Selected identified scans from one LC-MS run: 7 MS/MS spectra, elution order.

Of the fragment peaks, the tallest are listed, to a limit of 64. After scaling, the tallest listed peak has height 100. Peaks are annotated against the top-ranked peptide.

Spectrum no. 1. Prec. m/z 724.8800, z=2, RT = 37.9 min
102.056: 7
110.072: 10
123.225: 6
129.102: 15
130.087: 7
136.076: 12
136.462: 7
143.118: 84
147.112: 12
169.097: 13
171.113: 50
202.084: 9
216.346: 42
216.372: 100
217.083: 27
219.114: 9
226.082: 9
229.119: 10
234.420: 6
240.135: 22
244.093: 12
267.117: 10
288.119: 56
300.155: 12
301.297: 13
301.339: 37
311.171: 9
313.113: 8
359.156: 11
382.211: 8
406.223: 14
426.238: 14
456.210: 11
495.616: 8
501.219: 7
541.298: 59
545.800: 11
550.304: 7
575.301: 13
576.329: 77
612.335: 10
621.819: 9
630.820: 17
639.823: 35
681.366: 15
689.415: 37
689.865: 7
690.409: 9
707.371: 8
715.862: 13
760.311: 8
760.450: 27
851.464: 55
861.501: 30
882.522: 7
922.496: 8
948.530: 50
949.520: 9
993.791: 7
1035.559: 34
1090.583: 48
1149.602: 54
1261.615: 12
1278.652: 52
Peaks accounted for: imm E 102.056, y1-H2O 129.102, y1-NH3 130.087, a2 143.118, y1 147.112, b2 171.113, NS internal 202.084, EN-H2O internal 226.082, VE internal 229.119, EN internal 244.093, b3 300.155, y3 406.223, y11++ 575.301, y5 576.329, y12-H2O++ 630.820, y12++ 639.823, y6 689.415, y7 760.450, y8 861.501, y9 948.530, y10 1035.559, y11 1149.602, y12-NH3 1261.615, y12 1278.652
Best candidate: AVENSSTAIGIRCK
Match confidence: 99%
Precursor mass error: +0.1 ppm
Neutral mass: 1447.745 Da
Stretches of unproven order: A1-V2, G10-I11, R12-C13

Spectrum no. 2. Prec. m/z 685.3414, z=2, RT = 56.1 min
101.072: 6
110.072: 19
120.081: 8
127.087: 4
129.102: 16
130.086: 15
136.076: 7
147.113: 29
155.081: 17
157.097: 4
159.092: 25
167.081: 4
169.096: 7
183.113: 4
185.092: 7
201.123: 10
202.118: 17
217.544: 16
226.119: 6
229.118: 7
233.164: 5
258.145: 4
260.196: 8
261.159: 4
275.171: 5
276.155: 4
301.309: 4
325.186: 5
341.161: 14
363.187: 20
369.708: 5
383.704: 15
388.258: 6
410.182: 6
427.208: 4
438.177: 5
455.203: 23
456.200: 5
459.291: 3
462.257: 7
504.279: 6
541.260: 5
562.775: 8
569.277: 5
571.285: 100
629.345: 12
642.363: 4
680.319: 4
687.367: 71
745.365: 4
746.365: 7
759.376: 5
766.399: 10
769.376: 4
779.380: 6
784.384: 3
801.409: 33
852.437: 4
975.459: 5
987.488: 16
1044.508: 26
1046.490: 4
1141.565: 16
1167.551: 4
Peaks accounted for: imm Q 101.072, PG-CO internal 127.087, y1-H2O 129.102, y1-NH3 130.086, y1 147.113, PG internal 155.081, imm W 159.092, a2 201.123, PQ internal 226.119, b2 229.118, y2-H2O 258.145, y2 276.155, PQV internal 325.186, PGW internal 341.161, y3 363.187, PGWN internal 455.203, y4 462.257, PQVSE internal 541.260, y10-NH3++ 562.775, b5 569.277, y10++ 571.285, PGWNPQ internal 680.319, y6 687.367, y7-NH3 784.384, y7 801.409, y8 987.488, y9 1044.508, y10 1141.565
Best candidate: LDPGWNPQVSEK
Match confidence: 99%
Precursor mass error: +0.6 ppm
Neutral mass: 1368.668 Da
Stretches of unproven order: L1-D2, P7-Q8

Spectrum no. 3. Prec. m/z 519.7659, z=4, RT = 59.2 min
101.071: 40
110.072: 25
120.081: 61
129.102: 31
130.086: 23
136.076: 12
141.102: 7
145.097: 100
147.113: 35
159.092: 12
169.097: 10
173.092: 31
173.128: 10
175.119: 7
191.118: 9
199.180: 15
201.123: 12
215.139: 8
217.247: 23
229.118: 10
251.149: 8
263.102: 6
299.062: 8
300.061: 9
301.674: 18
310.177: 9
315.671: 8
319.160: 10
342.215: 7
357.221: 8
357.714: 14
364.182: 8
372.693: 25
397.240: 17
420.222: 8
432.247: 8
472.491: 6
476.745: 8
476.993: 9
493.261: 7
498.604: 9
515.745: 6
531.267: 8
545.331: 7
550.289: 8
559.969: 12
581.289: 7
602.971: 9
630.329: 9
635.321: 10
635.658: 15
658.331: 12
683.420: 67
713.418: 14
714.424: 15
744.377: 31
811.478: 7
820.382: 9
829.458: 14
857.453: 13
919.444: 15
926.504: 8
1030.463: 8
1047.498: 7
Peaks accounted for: imm Q 101.071, imm H 110.072, imm F 120.081, y1-H2O 129.102, y1-NH3 130.086, imm Y 136.076, AP-CO internal 141.102, a2 145.097, y1 147.113, imm W 159.092, AP internal 169.097, b2 173.092, y3 420.222, y15++++ 476.745, y15++++ M+1 476.993, y8-NH3++ 515.745, PYRN internal 531.267, y14+++ 602.971, y15+++ 635.321, y15+++ M+1 635.658, y5 658.331, y12++ 744.377, y7 919.444, y8-NH3 1030.463, y8 1047.498
Best candidate: TAPYRNVNIQNFHTSWK
Match confidence: 99%
Precursor mass error: +0.4 ppm
Neutral mass: 2075.034 Da
Stretches of unproven order: T1-A2, Y4-R5, N6-I9, N11-F12, H13-T14, S15-W16

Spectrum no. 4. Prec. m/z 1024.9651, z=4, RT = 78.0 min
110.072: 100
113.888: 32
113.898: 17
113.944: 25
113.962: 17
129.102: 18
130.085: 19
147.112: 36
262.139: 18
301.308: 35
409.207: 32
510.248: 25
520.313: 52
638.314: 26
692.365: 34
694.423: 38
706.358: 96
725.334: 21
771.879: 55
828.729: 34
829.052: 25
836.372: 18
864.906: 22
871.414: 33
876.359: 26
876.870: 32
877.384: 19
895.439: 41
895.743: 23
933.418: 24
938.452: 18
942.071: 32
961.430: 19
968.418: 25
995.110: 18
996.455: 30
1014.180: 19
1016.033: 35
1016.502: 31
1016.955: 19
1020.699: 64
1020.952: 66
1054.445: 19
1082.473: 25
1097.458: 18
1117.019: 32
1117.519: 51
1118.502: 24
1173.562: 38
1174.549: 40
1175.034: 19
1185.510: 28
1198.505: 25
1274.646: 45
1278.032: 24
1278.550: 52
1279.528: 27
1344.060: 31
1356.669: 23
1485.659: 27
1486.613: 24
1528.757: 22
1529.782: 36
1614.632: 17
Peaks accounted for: imm H 110.072, y1-H2O 129.102, y1-NH3 130.085, y1 147.112, y2 262.139, y3 409.207, y4 510.248, y6 638.314, b13++ 706.358, y7 725.334, b14++ 771.879, y8-NH3 836.372, b15++ 864.906, b22+++ 871.414, y16++ 876.359, b24+++ 933.418, b16++ 938.452, y9 968.418, precursor-NH3++++ 1020.699, precursor-NH3++++ M+1 1020.952, y10 1097.458, b19++ 1117.019, b19++ M+1 1117.519, b20++ 1173.562, y11 1198.505, b12 1274.646, y22++ 1278.032, y14 1485.659
Best candidate: TGTLTQNRMTVAHMWFDNQIHEADTTEDQSGATFDK
Match confidence: 99%
Precursor mass error: -0.3 ppm
Neutral mass: 4095.831 Da
Stretches of unproven order: T1-A12, D17-Q19, H21-E22, A23-D24, D28-Q29, G31-A32

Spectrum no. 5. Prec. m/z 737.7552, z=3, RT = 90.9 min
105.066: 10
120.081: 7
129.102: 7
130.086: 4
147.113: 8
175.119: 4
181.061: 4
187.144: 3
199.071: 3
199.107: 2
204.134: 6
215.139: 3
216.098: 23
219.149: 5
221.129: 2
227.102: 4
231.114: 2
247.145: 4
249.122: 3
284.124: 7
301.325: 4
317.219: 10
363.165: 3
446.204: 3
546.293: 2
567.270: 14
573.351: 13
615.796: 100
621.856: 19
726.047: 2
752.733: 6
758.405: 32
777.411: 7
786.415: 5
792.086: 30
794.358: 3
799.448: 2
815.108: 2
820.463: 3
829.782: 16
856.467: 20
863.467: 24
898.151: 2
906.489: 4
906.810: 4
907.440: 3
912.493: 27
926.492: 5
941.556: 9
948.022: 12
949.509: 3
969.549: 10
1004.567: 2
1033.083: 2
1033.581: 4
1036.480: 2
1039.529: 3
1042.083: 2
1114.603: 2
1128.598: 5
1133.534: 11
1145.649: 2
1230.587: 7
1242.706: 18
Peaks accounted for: imm F 120.081, y1-H2O 129.102, y1-NH3 130.086, y1 147.113, y2 204.134, PEG internal 284.124, y3 317.219, b5 573.351, y11++ 621.856, b7 799.448, b8 856.467, a9 941.556, b17++ 948.022, b9 969.549, b18++ 1004.567, b19++ 1033.083, b19++ M+1 1033.581, y10 1145.649, y11 1242.706
Best candidate: RFVAVPEGIPTETRLLDLGK
Match confidence: 90%
Precursor mass error: +0.7 ppm
Neutral mass: 2210.244 Da
Stretches of unproven order: R1-V5, P6-E7, T11-D17

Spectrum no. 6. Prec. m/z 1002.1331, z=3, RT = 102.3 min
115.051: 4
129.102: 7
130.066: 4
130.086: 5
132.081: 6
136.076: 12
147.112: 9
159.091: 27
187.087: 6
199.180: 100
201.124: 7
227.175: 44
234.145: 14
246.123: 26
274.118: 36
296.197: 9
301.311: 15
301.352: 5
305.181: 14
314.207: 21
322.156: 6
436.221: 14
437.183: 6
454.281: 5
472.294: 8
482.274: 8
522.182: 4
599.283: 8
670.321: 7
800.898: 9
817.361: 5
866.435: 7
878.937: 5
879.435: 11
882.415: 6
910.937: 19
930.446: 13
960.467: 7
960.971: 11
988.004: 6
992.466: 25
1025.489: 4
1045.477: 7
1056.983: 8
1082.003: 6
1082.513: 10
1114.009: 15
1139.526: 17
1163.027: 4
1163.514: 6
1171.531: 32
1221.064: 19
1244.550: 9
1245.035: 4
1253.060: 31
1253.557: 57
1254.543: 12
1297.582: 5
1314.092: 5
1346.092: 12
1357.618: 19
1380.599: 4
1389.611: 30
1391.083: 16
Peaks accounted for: y1-H2O 129.102, y1-NH3 130.086, imm Y 136.076, y1 147.112, imm W 159.091, a2 199.180, IS internal 201.124, b2 227.175, y2 234.145, SW-CO internal 246.123, SW internal 274.118, b3-H2O 296.197, y3 305.181, b3 314.207, y4 436.221, SWY internal 437.183, b4-H2O 482.274, YDNE internal 522.182, y5 599.283, y6 670.321, y14++ 800.898, y7 817.361, y16-CH4SO++ 878.937, y15++ 882.415, y16++ 910.937, y8 930.446, y17-CH4SO++ 960.467, y17-CH4SO++ M+1 960.971, y17++ 992.466, y9 1045.477, y18++ 1056.983, y19++ 1114.009, y20-CH4SO++ 1139.526, y20++ 1171.531, y21-NH3++ 1244.550, y21++ 1253.060, y21++ M+1 1253.557, y22-CH4SO++ 1314.092, y22++ 1346.092, y23-CH4SO++ 1357.618, y23-H2O++ 1380.599, y23++ 1389.611
Best candidate: LISWYDNEYGYSNRVVDLM(ox)AYMASK
Match confidence: 99%
Precursor mass error: -0.3 ppm
Neutral mass: 3003.377 Da
Stretches of unproven order: S12-V16

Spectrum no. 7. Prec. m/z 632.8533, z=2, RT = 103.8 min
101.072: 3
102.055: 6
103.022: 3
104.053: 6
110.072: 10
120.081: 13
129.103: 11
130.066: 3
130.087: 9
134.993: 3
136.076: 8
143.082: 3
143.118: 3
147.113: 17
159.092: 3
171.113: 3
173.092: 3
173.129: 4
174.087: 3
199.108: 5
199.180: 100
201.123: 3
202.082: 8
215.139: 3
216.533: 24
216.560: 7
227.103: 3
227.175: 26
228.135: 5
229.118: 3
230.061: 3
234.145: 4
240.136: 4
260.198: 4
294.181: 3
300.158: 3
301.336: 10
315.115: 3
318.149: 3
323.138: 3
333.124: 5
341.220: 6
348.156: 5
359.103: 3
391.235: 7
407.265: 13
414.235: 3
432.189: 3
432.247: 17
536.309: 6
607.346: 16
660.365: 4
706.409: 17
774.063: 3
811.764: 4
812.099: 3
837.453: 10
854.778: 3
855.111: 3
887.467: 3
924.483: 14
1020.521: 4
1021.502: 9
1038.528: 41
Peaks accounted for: imm E 102.055, imm M 104.053, imm F 120.081, y1-H2O 129.103, y1-NH3 130.087, VA-CO internal 143.118, y1 147.113, VA internal 171.113, NS-CO internal 174.087, a2 199.180, NS internal 202.082, b2 227.175, IN internal 228.135, y2 260.198, VAE internal 300.158, NSM-H2O internal 315.115, SMV internal 318.149, NSM internal 333.124, b3 341.220, AEF internal 348.156, y3 407.265, NSMV internal 432.189, y4 536.309, y5 607.346, y6 706.409, y7 837.453, y8 924.483, y9-H2O 1020.521, y9-NH3 1021.502, y9 1038.528
Best candidate: LINSMVAEFLK
Match confidence: 99%
Precursor mass error: +1.9 ppm
Neutral mass: 1263.692 Da
Stretches of unproven order: none

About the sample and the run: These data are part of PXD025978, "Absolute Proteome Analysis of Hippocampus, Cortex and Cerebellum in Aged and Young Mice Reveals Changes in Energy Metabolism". This sample is of Mus musculus origin. Brain regions lysed in SDS; MED FASP digestion with LysC then trypsin without cysteine alkylation; LC-MS/MS on Q Exactive HF; MaxQuant analysis with total protein approach quantification. Sample details: strain: C57BL/10J; extract: SDS lysate, MED FASP LysC and trypsin digest. Proteins were digested with trypsin. How were the spectra acquired? On Q Exactive HF, using HCD.